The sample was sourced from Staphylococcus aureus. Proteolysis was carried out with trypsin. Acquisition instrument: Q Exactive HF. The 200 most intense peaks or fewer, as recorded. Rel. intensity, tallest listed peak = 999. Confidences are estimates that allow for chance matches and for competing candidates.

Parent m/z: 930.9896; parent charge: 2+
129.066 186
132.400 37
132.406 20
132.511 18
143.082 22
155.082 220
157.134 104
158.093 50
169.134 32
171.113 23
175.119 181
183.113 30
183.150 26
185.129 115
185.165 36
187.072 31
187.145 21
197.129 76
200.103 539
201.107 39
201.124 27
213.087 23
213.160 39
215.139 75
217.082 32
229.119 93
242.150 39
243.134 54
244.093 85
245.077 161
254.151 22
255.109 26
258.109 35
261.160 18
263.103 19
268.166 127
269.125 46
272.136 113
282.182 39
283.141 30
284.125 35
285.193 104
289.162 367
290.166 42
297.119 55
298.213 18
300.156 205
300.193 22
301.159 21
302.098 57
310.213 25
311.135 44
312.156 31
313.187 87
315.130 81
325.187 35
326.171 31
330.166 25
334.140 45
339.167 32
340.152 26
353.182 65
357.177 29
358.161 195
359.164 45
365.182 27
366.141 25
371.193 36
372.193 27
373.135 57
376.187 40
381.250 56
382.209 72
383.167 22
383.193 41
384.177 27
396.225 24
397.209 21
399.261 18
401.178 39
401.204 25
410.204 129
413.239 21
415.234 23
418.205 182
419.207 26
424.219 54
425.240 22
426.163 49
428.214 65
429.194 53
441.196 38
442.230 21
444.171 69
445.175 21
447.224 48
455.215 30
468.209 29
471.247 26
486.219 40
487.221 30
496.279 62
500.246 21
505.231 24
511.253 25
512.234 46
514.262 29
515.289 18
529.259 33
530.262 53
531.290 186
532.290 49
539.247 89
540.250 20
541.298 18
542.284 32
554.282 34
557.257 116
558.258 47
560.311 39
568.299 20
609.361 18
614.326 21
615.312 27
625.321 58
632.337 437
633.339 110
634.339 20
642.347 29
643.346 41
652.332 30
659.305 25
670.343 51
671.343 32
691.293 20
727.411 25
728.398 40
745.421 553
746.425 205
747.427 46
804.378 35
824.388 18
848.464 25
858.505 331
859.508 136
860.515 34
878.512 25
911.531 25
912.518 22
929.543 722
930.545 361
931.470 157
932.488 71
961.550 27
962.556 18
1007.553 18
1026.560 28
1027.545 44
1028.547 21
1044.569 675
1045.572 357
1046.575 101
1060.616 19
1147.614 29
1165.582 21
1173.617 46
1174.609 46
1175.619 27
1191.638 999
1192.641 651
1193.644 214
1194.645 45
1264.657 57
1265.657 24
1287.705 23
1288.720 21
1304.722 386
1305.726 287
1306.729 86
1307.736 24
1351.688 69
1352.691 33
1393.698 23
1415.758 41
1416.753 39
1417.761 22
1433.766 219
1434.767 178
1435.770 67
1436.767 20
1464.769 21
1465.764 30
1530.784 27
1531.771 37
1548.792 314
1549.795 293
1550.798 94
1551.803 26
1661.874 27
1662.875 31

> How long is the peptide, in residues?
17 residues long.

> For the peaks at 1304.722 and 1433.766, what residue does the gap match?
The difference is 129.044, which corresponds to glutamate (E), residue mass 129.043.

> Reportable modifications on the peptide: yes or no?
The answer is no.

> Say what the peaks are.
129.066,b2
143.082,int AA
157.134,int AL-CO
158.093,y1-NH3
175.119,y1
185.129,int AL
187.072,int DA
187.145,int LT-CO
197.129,int LT-H2O
200.103,b3
201.107,b3 isotope
201.124,int LD-CO
215.139,int LT
217.082,int DE-CO
229.119,int LD
243.134,int EL
244.093,int EN
245.077,int DE
261.160,int LF
263.103,int FD
272.136,y2-NH3
285.193,a4
289.162,y2
290.166,y2 isotope
298.213,int AIL
300.156,int ALD
301.159,int ALD isotope
313.187,b4
334.140,int FDA
339.167,int LEN-H2O
340.152,int LDE-H2O
357.177,int LEN
358.161,int LDE
359.164,int LDE isotope
371.193,int AALD
376.187,int LFD
399.261,int AILT
401.178,y3-NH3
410.204,b5-H2O
413.239,int DAIL
418.205,y3
419.207,y3 isotope
428.214,b5
447.224,int LFDA
471.247,int LDEL
505.231,int DELF
514.262,y4-NH3
529.259,a6
531.290,y4
532.290,y4 isotope
539.247,b6-H2O
540.250,b6-H2O isotope
557.257,b6
558.258,b6 isotope
614.326,y5-H2O
615.312,y5-NH3
632.337,y5
633.339,y5 isotope
634.339,y5 2nd isotope
642.347,a7
652.332,b7-H2O
670.343,b7
671.343,b7 isotope
727.411,y6-H2O
728.398,y6-NH3
745.421,y6
746.425,y6 isotope
747.427,y6 2nd isotope
858.505,y7
859.508,y7 isotope
860.515,y7 2nd isotope
911.531,y8-H2O
912.518,y8-NH3
1026.560,y9-H2O
1027.545,y9-NH3
1028.547,y9-NH3 isotope
1044.569,y9
1045.572,y9 isotope
1046.575,y9 2nd isotope
1173.617,y10-H2O
1191.638,y10
1192.641,y10 isotope
1193.644,y10 2nd isotope
1194.645,y10 3rd isotope
1287.705,y11-NH3
1304.722,y11
1305.726,y11 isotope
1306.729,y11 2nd isotope
1307.736,y11 3rd isotope
1415.758,y12-H2O
1416.753,y12-H2O isotope
1417.761,y12-H2O 2nd isotope
1433.766,y12
1434.767,y12 isotope
1435.770,y12 2nd isotope
1436.767,y12 3rd isotope
1530.784,y13-H2O
1531.771,y13-NH3
1548.792,y13
1549.795,y13 isotope
1550.798,y13 2nd isotope
1551.803,y13 3rd isotope
1661.874,y14
1662.875,y14 isotope

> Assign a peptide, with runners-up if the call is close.
GAALDELFDAILTLENR
Est. probability: 99%
Other candidates: none close
Probably co-isolated: GNPTVEVEVLTESGAFGR, 2+, precursor 931.47. Ions: b3 269.125, y8 824.388, y11 1165.582, y12 1264.657, y13 1393.698